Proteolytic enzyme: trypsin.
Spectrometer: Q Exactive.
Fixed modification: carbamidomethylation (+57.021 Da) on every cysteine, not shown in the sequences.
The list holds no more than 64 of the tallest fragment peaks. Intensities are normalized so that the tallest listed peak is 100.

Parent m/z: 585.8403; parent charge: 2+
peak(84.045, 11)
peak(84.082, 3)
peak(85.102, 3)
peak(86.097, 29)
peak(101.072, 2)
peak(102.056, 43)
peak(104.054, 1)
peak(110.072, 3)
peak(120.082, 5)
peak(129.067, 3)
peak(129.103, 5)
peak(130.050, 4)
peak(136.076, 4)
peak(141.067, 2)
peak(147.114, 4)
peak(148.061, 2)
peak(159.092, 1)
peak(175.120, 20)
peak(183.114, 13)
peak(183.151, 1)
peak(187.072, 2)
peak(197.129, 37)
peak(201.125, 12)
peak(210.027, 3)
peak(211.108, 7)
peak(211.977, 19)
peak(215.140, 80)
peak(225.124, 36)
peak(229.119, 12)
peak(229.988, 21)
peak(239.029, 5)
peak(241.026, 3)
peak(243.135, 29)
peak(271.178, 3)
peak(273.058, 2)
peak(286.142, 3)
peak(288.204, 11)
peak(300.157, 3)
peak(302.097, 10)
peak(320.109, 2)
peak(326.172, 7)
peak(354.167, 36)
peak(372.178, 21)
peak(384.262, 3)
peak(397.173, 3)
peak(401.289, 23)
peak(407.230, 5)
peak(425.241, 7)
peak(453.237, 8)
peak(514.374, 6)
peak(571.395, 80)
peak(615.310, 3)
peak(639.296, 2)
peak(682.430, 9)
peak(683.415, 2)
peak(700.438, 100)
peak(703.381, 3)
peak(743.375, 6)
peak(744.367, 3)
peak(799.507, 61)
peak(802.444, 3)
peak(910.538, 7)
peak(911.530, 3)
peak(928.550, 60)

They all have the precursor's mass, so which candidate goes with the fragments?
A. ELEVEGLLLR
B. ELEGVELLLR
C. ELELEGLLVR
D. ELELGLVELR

A fits best. Tally of matched b and y ions: 10 for A, 8 for B, 5 for C and 6 for D.

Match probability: 0.99
Identified fragments:
* 84.045 = E-H2O immonium
* 86.097 = L/I immonium
* 102.056 = a1
* 175.120 = y1
* 187.072 = EG internal
* 201.125 = EV-CO internal
* 211.108 = EV-H2O internal
* 215.140 = a2
* 225.124 = b2-H2O
* 229.119 = EV internal
* 243.135 = b2
* 271.178 = y2-NH3
* 286.142 = VEG internal
* 288.204 = y2
* 300.157 = EGL internal
* 354.167 = b3-H2O
* 372.178 = b3
* 384.262 = y3-NH3
* 401.289 = y3
* 453.237 = b4-H2O
* 514.374 = y4
* 571.395 = y5
* 639.296 = b6-H2O
* 682.430 = y6-H2O
* 683.415 = y6-NH3
* 700.438 = y6
* 799.507 = y7
* 910.538 = y8-H2O
* 911.530 = y8-NH3
* 928.550 = y8